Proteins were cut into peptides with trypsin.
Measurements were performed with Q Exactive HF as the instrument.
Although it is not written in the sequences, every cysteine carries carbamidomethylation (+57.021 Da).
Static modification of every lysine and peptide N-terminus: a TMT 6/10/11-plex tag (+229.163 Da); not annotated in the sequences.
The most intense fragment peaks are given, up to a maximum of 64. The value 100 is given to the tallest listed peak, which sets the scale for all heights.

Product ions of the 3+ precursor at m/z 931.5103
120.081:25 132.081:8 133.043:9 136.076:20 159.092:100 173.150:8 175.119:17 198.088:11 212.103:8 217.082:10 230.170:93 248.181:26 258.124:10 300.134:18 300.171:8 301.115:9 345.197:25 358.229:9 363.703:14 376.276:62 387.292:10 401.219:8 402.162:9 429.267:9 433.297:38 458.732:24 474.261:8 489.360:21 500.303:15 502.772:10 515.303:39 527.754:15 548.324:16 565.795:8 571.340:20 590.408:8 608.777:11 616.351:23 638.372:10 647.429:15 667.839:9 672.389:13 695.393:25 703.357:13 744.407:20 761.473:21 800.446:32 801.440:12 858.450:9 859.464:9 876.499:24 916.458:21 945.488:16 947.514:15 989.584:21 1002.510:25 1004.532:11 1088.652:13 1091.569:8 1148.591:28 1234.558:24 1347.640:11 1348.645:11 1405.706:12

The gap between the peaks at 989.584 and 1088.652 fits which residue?
That is a gap of 99.068, so it matches valine (V) (residue mass 99.068).

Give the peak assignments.
376.28  y1 +K
489.36  y2 +L
590.41  y3 +T
647.43  y4 +G
761.47  y5 +N
876.50  y6 +D
989.58  y7 +L
1088.65  y8 +V
358.23  b1 +Q
429.27  b2 +A
500.30  b3 +A
571.34  b4 +A
672.39  b5 +T
800.45  b6 +Q
947.51  b7 +F
1004.53  b8 +G
1091.57  b9 +S
1148.59  b10 +G
1405.71  b12 +WA
859.46  y6-NH3
258.12  WA internal
300.17  WL internal
120.08  imm F
159.09  imm W
230.17  intact tag

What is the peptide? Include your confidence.
QAAATQFGSGWAWLVLDNGTLK [0.99]